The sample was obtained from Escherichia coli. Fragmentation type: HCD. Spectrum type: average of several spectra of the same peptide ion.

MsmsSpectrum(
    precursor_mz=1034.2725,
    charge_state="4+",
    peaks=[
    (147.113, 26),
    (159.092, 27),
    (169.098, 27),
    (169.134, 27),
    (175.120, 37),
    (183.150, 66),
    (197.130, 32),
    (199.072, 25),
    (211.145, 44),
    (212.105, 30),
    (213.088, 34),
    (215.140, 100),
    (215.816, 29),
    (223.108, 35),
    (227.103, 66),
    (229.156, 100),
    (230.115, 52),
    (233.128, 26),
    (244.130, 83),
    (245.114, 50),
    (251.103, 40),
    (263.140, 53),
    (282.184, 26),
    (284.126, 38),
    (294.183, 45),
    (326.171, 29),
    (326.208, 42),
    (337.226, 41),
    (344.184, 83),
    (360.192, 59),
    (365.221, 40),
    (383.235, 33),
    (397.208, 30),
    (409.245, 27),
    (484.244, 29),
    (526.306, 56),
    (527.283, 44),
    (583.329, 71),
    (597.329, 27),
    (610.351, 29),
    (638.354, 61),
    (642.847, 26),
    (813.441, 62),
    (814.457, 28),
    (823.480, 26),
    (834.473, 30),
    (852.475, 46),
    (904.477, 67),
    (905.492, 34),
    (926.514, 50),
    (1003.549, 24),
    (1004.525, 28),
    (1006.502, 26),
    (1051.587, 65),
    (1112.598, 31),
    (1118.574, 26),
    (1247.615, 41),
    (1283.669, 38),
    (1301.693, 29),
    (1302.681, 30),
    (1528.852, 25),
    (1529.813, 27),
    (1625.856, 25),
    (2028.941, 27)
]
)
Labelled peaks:
147.113  y1
294.183  y2
197.130  y3^2+
282.184  y5^2+
926.514  y8
1112.598  y9
1528.852  y13
1625.856  y14
813.441  y14^2+
526.306  b5
823.480  b8
1051.587  b10
1301.693  b12
583.329  y10-H2O^2+
1283.669  b12-H2O
642.847  b12-NH3^2+
397.208  TPPT internal
159.092  Imm-W
1302.681  b12 M+1
Putative peptide: ANIARPSILDYSILNDN(+0.98)GSMFNTPPTFAWYLSGLVFK, medium / ANIARPSILDYSILN(+0.98)DNGSMFNTPPTFAWYLSGLVFK, very low / ANIARPSILDYSILNDNGSMFN(+0.98)TPPTFAWYLSGLVFK, very low